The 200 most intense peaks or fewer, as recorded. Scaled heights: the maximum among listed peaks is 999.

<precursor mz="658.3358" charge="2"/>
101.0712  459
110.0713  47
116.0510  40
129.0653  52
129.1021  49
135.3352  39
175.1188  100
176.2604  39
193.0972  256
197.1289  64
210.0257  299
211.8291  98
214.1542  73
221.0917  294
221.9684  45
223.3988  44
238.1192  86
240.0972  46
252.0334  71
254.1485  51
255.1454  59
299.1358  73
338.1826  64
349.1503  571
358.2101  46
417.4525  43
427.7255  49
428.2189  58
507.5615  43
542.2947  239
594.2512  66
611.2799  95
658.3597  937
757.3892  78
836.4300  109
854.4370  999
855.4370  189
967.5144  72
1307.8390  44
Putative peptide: GYQIPGGTPSNPK
How sure: near certain, 99%
Modified residues: none
Molecular formula: C58H90N16O19
Theoretical neutral mass: 1314.6568 Da
Intensity explained: 58%
Cleavages seen: 6 of 12
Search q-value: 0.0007
Precursor neutral mass: 1314.657 Da
Residues the ladder does not order: G1-Y2, G6-T8, P9-S10, N11-K13
Ions assigned: Imm-Q = 101.0712, y1-H2O = 129.1021, a2 = 193.0972, b2 = 221.0917, PSN internal = 299.1358, b3 = 349.1503, y3 = 358.2101, y9²⁺ = 427.7255, y4-NH3 = 428.2189, y5 = 542.2947, y8 = 757.3892, y9-H2O = 836.4300, y9 = 854.4370, y9 iso1 = 855.4370, y10 = 967.5144

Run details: Enzyme used for proteolysis: trypsin.